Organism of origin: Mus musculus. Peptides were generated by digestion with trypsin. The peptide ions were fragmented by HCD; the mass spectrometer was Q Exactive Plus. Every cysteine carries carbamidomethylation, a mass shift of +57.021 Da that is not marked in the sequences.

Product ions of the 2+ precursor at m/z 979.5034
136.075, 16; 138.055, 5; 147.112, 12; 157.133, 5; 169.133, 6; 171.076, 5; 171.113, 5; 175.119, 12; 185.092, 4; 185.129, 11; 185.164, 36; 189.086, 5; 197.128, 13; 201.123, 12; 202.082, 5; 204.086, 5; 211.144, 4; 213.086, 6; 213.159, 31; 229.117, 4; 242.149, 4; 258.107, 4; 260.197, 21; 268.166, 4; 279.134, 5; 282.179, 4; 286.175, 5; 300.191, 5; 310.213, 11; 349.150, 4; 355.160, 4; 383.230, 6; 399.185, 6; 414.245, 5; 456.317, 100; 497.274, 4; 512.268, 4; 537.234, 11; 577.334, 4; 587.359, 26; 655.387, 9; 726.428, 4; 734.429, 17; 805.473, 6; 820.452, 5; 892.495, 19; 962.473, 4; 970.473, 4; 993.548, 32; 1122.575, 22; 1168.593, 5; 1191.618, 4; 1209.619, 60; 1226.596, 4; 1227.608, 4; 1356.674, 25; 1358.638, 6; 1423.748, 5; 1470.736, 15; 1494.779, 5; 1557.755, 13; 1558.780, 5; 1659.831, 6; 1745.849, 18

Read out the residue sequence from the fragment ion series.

The precursor m/z of 979.5034 at charge 2+ translates to a neutral mass of 1956.992 Da.

y ladder, read from the C-terminal end, beginning with water plus a proton (19.018):
y1 147.112: +128.094 = K
y2 260.197: +113.085 = L/I
y4 456.317: +196.120 = a mass that would fit P + V
y5 587.359: +131.042 = M
y6 734.429: +147.070 = F
y7 805.473: +71.044 = A
y8 892.495: +87.022 = S
y9 993.548: +101.053 = T
y10 1122.575: +129.027 = E
y11 1209.619: +87.044 = S
y12 1356.674: +147.055 = F
y13 1470.736: +114.062 = N
y14 1557.755: +87.019 = S
y16 1745.849: +188.094 = a mass that would fit S + T
Remaining mass between the last y ion and MH+: 212.15 = a mass that would fit L/I + V

Beginning at a proton (1.007), read the b ions from the N-terminus:
b2 213.159: +212.152 = a mass that would fit L/I + V
b3 300.191: +87.032 = S

The complement of y 1557.755 lies 101.06 from b 300.191: T

What the steps support is <gap 212.152>STSNFSETSAFM<gap 196.120>LK; they leave the rest open. L = Leu or Ile.

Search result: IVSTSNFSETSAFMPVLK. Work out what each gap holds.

Gap 212.152 -> IV (212.152)
Gap 196.120 -> PV (196.121)
Whole peptide: calculated 1956.987 Da, measured 1956.992.

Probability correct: 0.99
Peak labels: y1 147.112; y2 260.197; y4 456.317; y5 587.359; y6 734.429; y7 805.473; y8 892.495; y9 993.548; y9++ 497.274; y10 1122.575; y11 1209.619; y12 1356.674; y13 1470.736; y14 1557.755; y16 1745.849; b2 213.159; b3 300.191; y11-H2O 1191.618; b3-H2O 282.179; b4-H2O 383.230; a2 185.164; internal PV-CO 169.133; internal ST-H2O 171.076; internal ST 189.086; internal PV 197.128; internal SN 202.082; internal PVL 310.213; internal SNF 349.150